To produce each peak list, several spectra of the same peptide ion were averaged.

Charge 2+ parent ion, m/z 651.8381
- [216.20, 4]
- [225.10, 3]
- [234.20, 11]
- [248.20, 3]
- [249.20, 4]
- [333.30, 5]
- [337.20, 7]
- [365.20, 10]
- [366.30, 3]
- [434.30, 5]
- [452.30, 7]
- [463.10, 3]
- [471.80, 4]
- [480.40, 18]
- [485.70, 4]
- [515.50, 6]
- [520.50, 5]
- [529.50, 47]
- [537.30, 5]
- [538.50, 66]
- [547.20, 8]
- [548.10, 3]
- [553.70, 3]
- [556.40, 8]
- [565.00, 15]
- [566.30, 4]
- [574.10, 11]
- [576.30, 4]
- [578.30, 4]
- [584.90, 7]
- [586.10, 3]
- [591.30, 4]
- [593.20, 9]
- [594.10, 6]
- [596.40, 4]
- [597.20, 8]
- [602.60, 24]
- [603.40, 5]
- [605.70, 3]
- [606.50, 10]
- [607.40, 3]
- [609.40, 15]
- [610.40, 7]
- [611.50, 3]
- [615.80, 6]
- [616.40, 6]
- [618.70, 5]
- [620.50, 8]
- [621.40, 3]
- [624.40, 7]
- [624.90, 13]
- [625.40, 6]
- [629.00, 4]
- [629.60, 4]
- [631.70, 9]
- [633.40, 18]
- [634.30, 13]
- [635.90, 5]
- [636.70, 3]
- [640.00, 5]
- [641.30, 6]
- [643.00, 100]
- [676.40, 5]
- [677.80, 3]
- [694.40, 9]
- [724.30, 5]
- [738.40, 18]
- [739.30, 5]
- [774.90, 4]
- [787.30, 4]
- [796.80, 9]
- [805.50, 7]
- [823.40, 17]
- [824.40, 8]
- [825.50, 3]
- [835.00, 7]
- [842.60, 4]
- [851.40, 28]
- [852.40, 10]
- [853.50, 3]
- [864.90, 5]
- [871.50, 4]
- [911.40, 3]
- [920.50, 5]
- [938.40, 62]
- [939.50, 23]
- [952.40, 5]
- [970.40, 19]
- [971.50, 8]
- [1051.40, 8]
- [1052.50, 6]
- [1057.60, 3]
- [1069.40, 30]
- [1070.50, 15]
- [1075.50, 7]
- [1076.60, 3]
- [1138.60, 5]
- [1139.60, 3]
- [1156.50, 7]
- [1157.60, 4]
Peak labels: 234.20 y2 +SK, 333.30 y3 +V, 480.40 y4 +F, 609.40 y5 +E, 738.40 y6 +E, 851.40 y7 +L, 938.40 y8 +S, 1075.50 y9 +H, 538.50 y9^2, 574.10 y10^2 +A, 602.60 y11^2 +G, 365.20 b4, 452.30 b5 +S, 694.40 b7 +LE, 823.40 b8 +E, 970.40 b9 +F, 1069.40 b10 +V, 1156.50 b11 +S, 216.20 y2-H2O, 591.30 y5-H2O, 920.50 y8-H2O, 1057.60 y9-H2O, 529.50 y9-H2O^2, 434.30 b5-H2O, 547.20 b6-H2O, 676.40 b7-H2O, 952.40 b9-H2O, 1051.40 b10-H2O, 1138.60 b11-H2O, 337.20 a4, 643.00 p-H2O^2, 366.30 b4 isotope, 548.10 b6-H2O isotope, 610.40 y5 isotope, 739.30 y6 isotope, 824.40 b8 isotope, 852.40 y7 isotope, 939.50 y8 isotope, 971.50 b9 isotope, 1052.50 b10-H2O isotope, 1070.50 b10 isotope, 1076.60 y9 isotope, 1139.60 b11-H2O isotope, 1157.60 b11 isotope
Peptide matches:
* VGAHSLEEFVSK	99%
Modified residues: none; Chemical formula: C58H91N15O19; Monoisotopic mass: 1301.6616 Da; Matched intensity: 68%

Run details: Source organism: Schizosaccharomyces pombe. Fragmentation: CID. Expect fragment mass errors of up to 0.5 m/z.